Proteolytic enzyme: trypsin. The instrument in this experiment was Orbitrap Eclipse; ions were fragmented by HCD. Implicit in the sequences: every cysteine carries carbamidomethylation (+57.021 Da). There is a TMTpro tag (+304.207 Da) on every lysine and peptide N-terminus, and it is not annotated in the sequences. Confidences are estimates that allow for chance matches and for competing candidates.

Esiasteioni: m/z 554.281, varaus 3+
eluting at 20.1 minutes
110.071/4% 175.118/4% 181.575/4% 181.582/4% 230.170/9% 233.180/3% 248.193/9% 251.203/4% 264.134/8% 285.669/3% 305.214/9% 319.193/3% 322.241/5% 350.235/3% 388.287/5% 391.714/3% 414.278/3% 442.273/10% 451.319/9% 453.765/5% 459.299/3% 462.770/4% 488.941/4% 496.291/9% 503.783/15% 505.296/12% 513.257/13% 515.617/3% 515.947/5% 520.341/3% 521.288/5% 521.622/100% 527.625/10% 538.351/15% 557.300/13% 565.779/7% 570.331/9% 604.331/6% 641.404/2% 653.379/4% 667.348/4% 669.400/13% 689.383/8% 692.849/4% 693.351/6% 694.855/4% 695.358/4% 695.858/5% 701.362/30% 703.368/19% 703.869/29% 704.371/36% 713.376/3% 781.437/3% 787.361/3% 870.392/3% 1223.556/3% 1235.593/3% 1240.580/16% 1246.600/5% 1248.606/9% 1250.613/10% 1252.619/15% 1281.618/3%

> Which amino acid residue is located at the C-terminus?
Lysine [K].

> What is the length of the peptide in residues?
Peptide length = 8 residues.

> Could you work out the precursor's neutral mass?
1659.821 Da, i.e. (m/z − 1.00728) × 3.

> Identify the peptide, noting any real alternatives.
HDS[+79.9663]RQDSK
ID confidence: very strong
Other candidates: none in contention

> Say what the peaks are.
110.07: imm H | 305.21: cleaved tag | 391.71: b4-H3PO4(2+) | 414.28: a1 | 442.27: b1 | 451.32: y1 | 503.78: y6-H3PO4(2+) | 513.26: b6-H3PO4(2+) | 520.34: y2-H2O | 521.62: precursor-H3PO4(3+) | 538.35: y2 | 557.30: b2 | 653.38: y3 | 781.44: y4